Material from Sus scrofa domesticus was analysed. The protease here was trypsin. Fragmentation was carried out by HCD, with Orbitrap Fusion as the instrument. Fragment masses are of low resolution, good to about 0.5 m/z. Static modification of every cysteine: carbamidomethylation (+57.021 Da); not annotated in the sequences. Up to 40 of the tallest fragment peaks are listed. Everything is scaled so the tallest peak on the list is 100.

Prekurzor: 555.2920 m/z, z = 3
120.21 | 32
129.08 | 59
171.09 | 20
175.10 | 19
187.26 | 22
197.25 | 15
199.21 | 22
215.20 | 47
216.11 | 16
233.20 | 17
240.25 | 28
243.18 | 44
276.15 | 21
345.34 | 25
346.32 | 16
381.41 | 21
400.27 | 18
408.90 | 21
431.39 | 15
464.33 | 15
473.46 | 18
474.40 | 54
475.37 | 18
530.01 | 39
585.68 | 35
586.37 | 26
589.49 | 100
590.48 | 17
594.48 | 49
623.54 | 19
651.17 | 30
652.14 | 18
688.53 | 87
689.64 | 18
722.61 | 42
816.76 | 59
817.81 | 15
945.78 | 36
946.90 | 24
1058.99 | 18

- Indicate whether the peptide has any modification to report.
  Modifications to report: none.

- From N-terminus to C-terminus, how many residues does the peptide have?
  Length: 14 residues.

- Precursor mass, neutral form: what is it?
  1662.854 Da. Working: subtract the proton mass 1.00728 from the m/z, then multiply by 3.

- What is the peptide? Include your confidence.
  ESFLEIEKVDEAVR - almost certain

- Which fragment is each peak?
  - 345.34: y3+ +AVR
- 474.40: y4+ +E
- 589.49: y5+ +D
- 688.53: y6+ +V
- 816.76: y7+ +K
- 408.90: y7++
- 945.78: y8+ +E
- 473.46: y8++
- 530.01: y9++ +I
- 594.48: y10++ +E
- 651.17: y11++ +L
- 199.21: b2-H2O+
- 120.21: imm(F)
- 475.37: y4+ isotope
- 590.48: y5+ isotope
- 689.64: y6+ isotope
- 817.81: y7+ isotope
- 946.90: y8+ isotope

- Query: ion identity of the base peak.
  m/z 589.49, ion y5+, the last 5 residues (DEAVR), charge 1+.

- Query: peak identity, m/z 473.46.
  m/z 473.46 represents y8++, namely the last 8 residues (EKVDEAVR), charge 2+.